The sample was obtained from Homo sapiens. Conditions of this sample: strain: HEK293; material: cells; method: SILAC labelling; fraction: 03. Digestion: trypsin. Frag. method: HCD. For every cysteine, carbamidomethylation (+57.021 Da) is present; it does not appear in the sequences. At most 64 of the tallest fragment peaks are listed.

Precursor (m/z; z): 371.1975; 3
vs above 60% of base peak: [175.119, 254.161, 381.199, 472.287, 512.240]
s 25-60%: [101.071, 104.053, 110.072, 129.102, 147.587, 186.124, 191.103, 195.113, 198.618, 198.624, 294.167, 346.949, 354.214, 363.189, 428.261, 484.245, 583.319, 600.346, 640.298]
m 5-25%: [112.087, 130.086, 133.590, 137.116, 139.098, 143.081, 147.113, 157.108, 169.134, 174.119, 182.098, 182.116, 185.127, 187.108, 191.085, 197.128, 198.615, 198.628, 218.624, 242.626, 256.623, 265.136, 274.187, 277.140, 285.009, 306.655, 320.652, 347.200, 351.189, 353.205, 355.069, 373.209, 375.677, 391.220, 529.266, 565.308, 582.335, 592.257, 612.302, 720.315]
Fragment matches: 101.07 [imm. Q]; 104.05 [imm. M]; 110.07 [imm. H]; 112.09 [imm. R-17]; 147.59 [b2^2]; 157.11 [y1-18]; 169.13 [internal-PV-28]; 175.12 [y1]; 182.10 [b3-18^2]; 186.12 [y3^2]; 191.10 [b3^2]; 197.13 [internal-PV]; 256.62 [b4^2]; 274.19 [y2]; 277.14 [b2-17]; 294.17 [b2]; 320.65 [b5^2]; 353.21 [a3]; 354.21 [y3-17]; 363.19 [b3-18]; 381.20 [b3]; 472.29 [y4]; 484.25 [a4]; 512.24 [b4]; 582.34 [y5-18]; 583.32 [y5-17]; 600.35 [y5]; 612.30 [a5]; 640.30 [b5]
Likeliest peptide: RHSMQTPVR 99%
PTMs: none; Chemical formula: C45H78N18O13S; Source protein: General transcription factor 3C polypeptide 4 (GTF3C4, Q9UKN8); Residues: 242-250; Species: Homo sapiens; Observed mass: 1110.571 Da; Residues the ladder does not order: R1-H2